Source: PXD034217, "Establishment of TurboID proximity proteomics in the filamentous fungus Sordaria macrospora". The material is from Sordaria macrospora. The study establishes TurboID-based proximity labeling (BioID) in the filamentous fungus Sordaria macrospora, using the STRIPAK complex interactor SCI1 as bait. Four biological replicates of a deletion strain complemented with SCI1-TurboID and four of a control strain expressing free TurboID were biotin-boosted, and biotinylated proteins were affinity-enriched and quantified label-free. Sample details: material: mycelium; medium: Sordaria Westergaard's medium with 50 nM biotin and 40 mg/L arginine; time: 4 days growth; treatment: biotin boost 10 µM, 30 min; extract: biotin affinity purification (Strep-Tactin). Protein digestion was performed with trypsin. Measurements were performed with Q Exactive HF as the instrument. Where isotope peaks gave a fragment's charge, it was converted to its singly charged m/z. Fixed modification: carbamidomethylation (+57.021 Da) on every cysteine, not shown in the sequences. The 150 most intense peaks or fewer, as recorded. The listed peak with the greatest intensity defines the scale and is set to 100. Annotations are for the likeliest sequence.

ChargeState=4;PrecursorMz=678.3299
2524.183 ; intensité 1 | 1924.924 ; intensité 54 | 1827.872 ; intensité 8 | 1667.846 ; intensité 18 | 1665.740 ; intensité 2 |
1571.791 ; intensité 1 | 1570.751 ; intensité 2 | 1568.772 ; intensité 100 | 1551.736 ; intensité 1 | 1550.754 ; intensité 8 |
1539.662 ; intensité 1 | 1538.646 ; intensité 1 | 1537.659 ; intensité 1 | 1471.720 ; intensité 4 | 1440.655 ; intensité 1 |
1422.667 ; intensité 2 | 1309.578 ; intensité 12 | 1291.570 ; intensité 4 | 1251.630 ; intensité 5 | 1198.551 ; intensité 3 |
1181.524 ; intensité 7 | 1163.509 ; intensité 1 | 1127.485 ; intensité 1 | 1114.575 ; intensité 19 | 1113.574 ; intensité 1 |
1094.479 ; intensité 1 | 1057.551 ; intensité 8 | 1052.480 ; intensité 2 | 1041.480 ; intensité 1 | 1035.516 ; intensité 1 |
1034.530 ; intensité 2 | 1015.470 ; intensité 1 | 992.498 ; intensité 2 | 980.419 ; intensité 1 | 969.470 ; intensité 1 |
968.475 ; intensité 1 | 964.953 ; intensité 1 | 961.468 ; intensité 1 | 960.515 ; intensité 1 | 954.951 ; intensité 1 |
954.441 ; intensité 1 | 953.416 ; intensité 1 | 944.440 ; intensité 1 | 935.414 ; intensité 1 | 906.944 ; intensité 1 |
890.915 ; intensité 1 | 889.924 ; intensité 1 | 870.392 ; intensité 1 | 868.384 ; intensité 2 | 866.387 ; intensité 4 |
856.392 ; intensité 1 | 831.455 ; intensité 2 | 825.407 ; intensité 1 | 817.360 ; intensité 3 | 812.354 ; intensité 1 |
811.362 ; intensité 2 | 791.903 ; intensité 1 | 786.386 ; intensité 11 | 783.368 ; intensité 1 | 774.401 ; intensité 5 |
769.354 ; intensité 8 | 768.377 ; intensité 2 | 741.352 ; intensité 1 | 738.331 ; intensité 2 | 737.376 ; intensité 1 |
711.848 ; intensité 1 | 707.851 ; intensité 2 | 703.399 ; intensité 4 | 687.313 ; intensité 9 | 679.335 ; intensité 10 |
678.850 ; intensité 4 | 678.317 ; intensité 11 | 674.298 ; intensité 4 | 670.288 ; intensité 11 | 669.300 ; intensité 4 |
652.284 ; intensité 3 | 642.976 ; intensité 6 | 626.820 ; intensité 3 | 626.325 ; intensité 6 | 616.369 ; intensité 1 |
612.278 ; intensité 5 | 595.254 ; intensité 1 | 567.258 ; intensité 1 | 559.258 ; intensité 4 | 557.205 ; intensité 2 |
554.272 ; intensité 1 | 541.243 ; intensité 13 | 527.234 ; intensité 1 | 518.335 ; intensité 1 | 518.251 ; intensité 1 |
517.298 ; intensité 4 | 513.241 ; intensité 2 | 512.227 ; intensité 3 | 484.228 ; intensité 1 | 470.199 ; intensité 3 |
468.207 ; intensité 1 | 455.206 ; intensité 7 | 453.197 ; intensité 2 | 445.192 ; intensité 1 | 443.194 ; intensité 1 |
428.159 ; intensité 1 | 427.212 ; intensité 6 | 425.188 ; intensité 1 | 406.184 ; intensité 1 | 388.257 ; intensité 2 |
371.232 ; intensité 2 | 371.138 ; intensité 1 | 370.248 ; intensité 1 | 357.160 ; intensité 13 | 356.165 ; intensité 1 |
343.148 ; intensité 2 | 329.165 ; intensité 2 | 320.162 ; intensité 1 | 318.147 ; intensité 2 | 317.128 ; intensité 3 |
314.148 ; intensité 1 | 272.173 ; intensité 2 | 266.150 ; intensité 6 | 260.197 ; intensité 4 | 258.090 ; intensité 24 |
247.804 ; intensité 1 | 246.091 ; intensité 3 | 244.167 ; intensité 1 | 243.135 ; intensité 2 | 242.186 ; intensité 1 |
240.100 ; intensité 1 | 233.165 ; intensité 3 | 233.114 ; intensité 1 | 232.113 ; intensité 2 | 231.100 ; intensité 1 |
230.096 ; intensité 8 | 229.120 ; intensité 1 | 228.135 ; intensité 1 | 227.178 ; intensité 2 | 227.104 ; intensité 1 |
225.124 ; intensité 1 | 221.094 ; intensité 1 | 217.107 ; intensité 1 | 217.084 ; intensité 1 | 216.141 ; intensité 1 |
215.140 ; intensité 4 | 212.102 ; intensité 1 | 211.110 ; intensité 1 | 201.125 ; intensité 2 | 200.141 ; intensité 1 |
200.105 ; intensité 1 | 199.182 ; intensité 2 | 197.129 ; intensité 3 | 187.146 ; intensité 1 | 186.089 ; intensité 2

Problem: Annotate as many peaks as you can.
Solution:
260.197  y2+ +LK
388.257  y3+ +Q
517.298  y4+ +E
616.369  y5+ +V
703.399  y6+ +S
831.455  y7+ +Q
960.515  y8+ +E
1057.551  y9+ +P
1114.575  y10+ +G
1251.630  y11+ +H
626.325  y11++
707.851  y12++ +Y
1471.720  y13+ +G
1568.772  y14+ +P
1667.846  y15+ +V
1827.872  y16+ +C
1924.924  y17+ +P
243.135  b2+ +EI
559.258  b5+ +MNA
687.313  b7+ +AG
786.386  b8+ +V
242.186  y2-H2O+
370.248  y3-H2O+
371.232  y3-NH3+
1550.754  y14-H2O+
1551.736  y14-NH3+
825.407  y15-H2O++
954.441  y17-NH3++
225.124  b2-H2O+
356.165  b3-H2O+
470.199  b4-H2O+
541.243  b5-H2O+
612.278  b6-H2O+
669.300  b7-H2O+
670.288  b7-NH3+
768.377  b8-H2O+
769.354  b8-NH3+
215.140  a2+
186.089  NA internal
197.129  VP internal
200.105  AAG internal
201.125  VE-CO internal
211.110  VE-H2O internal
221.094  GY internal
227.104  PE internal
228.135  AGV internal
229.120  VE internal
230.096  PC-CO internal
246.091  MN internal
258.090  PC internal
314.148  NAAG internal
317.128  MNA internal
318.147  PGY internal
357.160  VPC internal
455.206  PGYH internal
512.227  PGYHG internal
674.298  PCVPGY internal
216.141  a2+ iso1
231.100  PC-CO internal iso1
954.951  y17-NH3++ iso1

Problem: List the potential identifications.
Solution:
1. EIMNAAGVPCVPGYHGPEQSVEQLK	99%

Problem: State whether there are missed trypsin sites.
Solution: None present.

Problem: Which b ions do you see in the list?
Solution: b2, b5, b7 and b8.